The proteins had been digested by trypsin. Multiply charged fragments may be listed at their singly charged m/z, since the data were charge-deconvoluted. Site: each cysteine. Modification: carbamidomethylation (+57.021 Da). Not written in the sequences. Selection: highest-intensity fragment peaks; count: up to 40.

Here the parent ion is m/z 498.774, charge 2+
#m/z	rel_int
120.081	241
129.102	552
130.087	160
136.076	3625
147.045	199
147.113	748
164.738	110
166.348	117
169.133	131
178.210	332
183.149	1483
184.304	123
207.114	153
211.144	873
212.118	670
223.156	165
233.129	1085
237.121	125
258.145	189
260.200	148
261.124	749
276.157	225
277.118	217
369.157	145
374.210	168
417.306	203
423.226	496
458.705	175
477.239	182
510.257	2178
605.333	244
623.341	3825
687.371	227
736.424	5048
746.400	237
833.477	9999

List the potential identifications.
YPLLSFEK
Estimated probability: 0.99

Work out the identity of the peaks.
147.11 y1, 276.16 y2, 423.23 y3, 510.26 y4, 623.34 y5, 736.42 y6, 833.48 y7, 261.12 b2, 374.21 b3, 129.10 y1-H2O, 130.09 y1-NH3, 258.15 y2-H2O, 605.33 y5-H2O, 233.13 a2, 183.15 internal PL-CO, 211.14 internal PL, 277.12 internal FE, 477.24 internal LSFE, 687.37 internal PLLSFE, 120.08 imm F, 136.08 imm Y

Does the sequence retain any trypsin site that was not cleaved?
None present.

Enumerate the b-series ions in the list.
b2 and b3.